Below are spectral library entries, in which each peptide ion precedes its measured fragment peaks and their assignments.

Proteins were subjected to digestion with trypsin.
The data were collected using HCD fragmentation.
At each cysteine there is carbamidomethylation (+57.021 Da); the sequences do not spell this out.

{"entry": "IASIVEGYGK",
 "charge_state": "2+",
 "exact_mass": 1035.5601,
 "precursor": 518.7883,
 "mz_array": [72.081, 73.047, 74.061, 84.045, 84.081, 86.097, 86.102, 87.056, 88.040, 89.060, 91.058, 101.071, 102.055, 110.071, 112.087, 115.087, 116.071, 119.049, 120.081, 127.086, 129.066, 129.102, 130.050, 130.086, 133.086, 136.076, 138.091, 141.066, 141.102, 143.118, 145.097, 147.113, 149.045, 155.081, 155.118, 157.133, 158.092, 159.076, 159.092, 167.055, 169.097, 171.113, 173.092, 173.128, 175.119, 183.113, 183.148, 185.128, 185.165, 186.124, 187.071, 187.144, 195.075, 197.128, 199.071, 199.109, 200.139, 201.124, 204.134, 209.106, 211.108, 215.139, 217.134, 221.128, 223.064, 225.043, 226.118, 227.102, 228.134, 229.119, 239.094, 240.134, 245.077, 249.160, 251.102, 254.150, 261.157, 272.161, 281.051, 286.140, 299.061, 299.138, 310.175, 320.124, 338.134, 344.976, 356.145, 359.028, 367.198, 415.038, 424.220, 461.205, 496.203, 535.246, 553.264, 573.287, 652.332, 810.389, 852.440, 923.470],
 "intensity_array": [0.21, 0.03, 0.07, 0.16, 0.26, 1.00, 0.01, 0.04, 0.07, 0.03, 0.09, 0.06, 0.15, 0.16, 0.03, 0.03, 0.03, 0.01, 0.17, 0.05, 0.03, 0.27, 0.02, 0.08, 0.02, 0.39, 0.01, 0.02, 0.03, 0.05, 0.03, 0.11, 0.05, 0.01, 0.06, 0.12, 0.03, 0.02, 0.02, 0.23, 0.01, 0.02, 0.03, 0.16, 0.10, 0.08, 0.01, 0.09, 0.02, 0.02, 0.02, 0.03, 0.01, 0.02, 0.02, 0.03, 0.14, 0.08, 0.07, 0.03, 0.02, 0.02, 0.02, 0.02, 0.02, 0.02, 0.03, 0.04, 0.03, 0.02, 0.05, 0.01, 0.02, 0.02, 0.02, 0.04, 0.02, 0.02, 0.03, 0.02, 0.50, 0.02, 0.05, 0.03, 0.03, 0.10, 0.01, 0.05, 0.03, 0.04, 0.08, 0.01, 0.01, 0.02, 0.05, 0.02, 0.05, 0.02, 0.03, 0.02],
 "annotation": ["imm. V", "", "", "imm. E-H2O", "imm. K-NH3", "imm. L/I", "", "", "", "", "", "", "imm. E", "", "", "", "", "", "", "", "", "y1-H2O+", "", "y1-NH3+", "", "imm. Y", "", "", "", "", "", "y1+", "", "", "", "a2+", "", "", "", "", "", "", "", "", "", "", "", "b2+", "", "y2-H2O+", "", "", "", "", "", "", "", "", "y2+", "", "", "", "", "", "", "", "", "", "", "", "", "", "", "", "", "b3-H2O+", "", "b3+", "", "internal VEG", "", "", "", "", "", "", "", "", "y3+", "", "y4+", "", "", "y5-H2O+", "y5+", "", "y6+", "", "y8+", "y9+"]}
Conf.: 99%

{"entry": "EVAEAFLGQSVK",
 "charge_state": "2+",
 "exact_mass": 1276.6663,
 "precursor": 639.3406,
 "mz_array": [88.795, 96.950, 96.956, 101.071, 101.632, 102.055, 110.071, 120.081, 129.102, 130.050, 130.086, 130.096, 136.075, 138.091, 143.118, 147.112, 155.081, 156.102, 159.113, 171.112, 173.092, 175.119, 183.113, 186.087, 187.645, 191.118, 198.088, 201.087, 201.123, 211.108, 219.113, 229.117, 233.164, 246.181, 250.693, 254.149, 255.108, 261.159, 272.124, 273.120, 282.144, 299.172, 300.156, 333.213, 335.208, 348.155, 354.177, 368.193, 371.194, 383.197, 391.197, 411.186, 430.544, 518.294, 631.375, 641.608, 778.440, 849.482, 1049.557],
 "intensity_array": [0.02, 0.06, 0.05, 0.06, 0.02, 0.37, 0.05, 0.26, 0.16, 0.03, 0.09, 0.02, 0.05, 0.08, 0.03, 0.20, 0.05, 0.11, 0.06, 0.07, 0.16, 0.04, 0.44, 0.09, 0.03, 0.03, 0.06, 0.56, 1.00, 0.12, 0.05, 0.18, 0.08, 0.07, 0.03, 0.06, 0.11, 0.10, 0.21, 0.08, 0.12, 0.06, 0.04, 0.15, 0.03, 0.04, 0.05, 0.05, 0.03, 0.03, 0.05, 0.07, 0.03, 0.24, 0.14, 0.03, 0.09, 0.05, 0.06],
 "annotation": ["", "", "", "imm. Q", "", "a1+", "", "imm. F", "y1-H2O+", "", "y1-NH3+", "", "", "", "internal VA-CO", "y1+", "", "", "", "internal VA", "internal AE-CO", "", "", "internal GQ", "", "internal AF-CO", "", "internal AE", "a2+", "b2-H2O+", "internal AF", "b2+", "internal FL-CO", "y2+", "", "", "internal GQS-H2O", "internal FL", "internal AEA", "internal GQS", "b3-H2O+", "internal LGQ", "b3+", "y3+", "", "internal EAF", "", "", "internal VAEA", "", "", "b4-H2O+", "", "y5+", "y6+", "", "y7+", "y8+", "y10+"]}
Conf.: 99%

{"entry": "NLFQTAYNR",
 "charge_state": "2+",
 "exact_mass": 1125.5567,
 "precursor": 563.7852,
 "mz_array": [84.045, 84.081, 86.097, 87.044, 87.056, 88.040, 89.060, 91.055, 96.952, 101.060, 101.071, 102.055, 110.072, 112.087, 113.071, 115.087, 116.071, 120.081, 127.087, 129.066, 129.102, 130.050, 130.065, 130.086, 133.086, 136.076, 138.091, 141.066, 141.102, 143.082, 143.117, 145.087, 147.113, 155.082, 155.118, 157.134, 158.092, 159.076, 159.092, 159.113, 165.102, 166.061, 169.097, 169.134, 171.076, 171.113, 171.149, 173.092, 173.129, 175.086, 175.119, 181.061, 183.113, 183.149, 185.129, 185.165, 187.072, 187.108, 187.144, 191.118, 197.129, 199.144, 199.180, 200.120, 200.139, 201.123, 207.113, 212.103, 213.087, 215.139, 226.119, 226.155, 227.176, 228.134, 229.117, 230.113, 233.165, 235.107, 240.134, 244.092, 244.165, 258.145, 261.159, 272.135, 276.133, 289.162, 316.166, 375.202, 435.198, 452.223, 523.261, 588.271, 624.310, 701.355, 734.352, 735.348, 736.343, 752.366, 899.437, 901.457],
 "intensity_array": [0.22, 0.30, 1.00, 0.02, 0.08, 0.10, 0.09, 0.02, 0.04, 0.04, 0.10, 0.13, 0.21, 0.04, 0.02, 0.05, 0.03, 0.56, 0.07, 0.03, 0.27, 0.02, 0.03, 0.07, 0.06, 0.33, 0.02, 0.02, 0.07, 0.02, 0.02, 0.02, 0.10, 0.06, 0.10, 0.05, 0.06, 0.10, 0.04, 0.02, 0.04, 0.02, 0.02, 0.03, 0.03, 0.03, 0.03, 0.03, 0.06, 0.04, 0.24, 0.02, 0.14, 0.03, 0.04, 0.03, 0.05, 0.02, 0.11, 0.02, 0.05, 0.02, 0.05, 0.02, 0.46, 0.07, 0.04, 0.04, 0.03, 0.06, 0.03, 0.03, 0.03, 0.11, 0.02, 0.02, 0.02, 0.02, 0.02, 0.02, 0.04, 0.03, 0.02, 0.06, 0.05, 0.02, 0.02, 0.05, 0.02, 0.03, 0.06, 0.02, 0.11, 0.03, 0.02, 0.04, 0.02, 0.07, 0.11, 0.03],
 "annotation": ["imm. Q-NH3", "", "imm. L/I", "", "a1+", "", "", "", "", "", "imm. Q", "", "", "imm. R-NH3", "", "", "", "imm. F", "", "", "", "", "", "", "", "imm. Y", "", "", "", "", "", "", "", "internal TA-H2O", "", "", "y1-NH3+", "", "", "", "", "", "", "", "", "", "", "internal TA", "", "", "y1+", "", "", "", "", "", "", "", "", "", "", "", "", "", "a2+", "", "internal AY-CO", "internal QT-H2O", "", "", "", "", "", "b2+", "", "internal QT", "internal LF-CO", "internal AY", "", "", "", "", "internal LF", "y2-NH3+", "internal FQ", "y2+", "", "b3+", "y3-NH3+", "y3+", "y4+", "", "y5+", "", "y6-H2O+", "y6-NH3+", "", "y6+", "y7+", ""]}
Conf.: 99%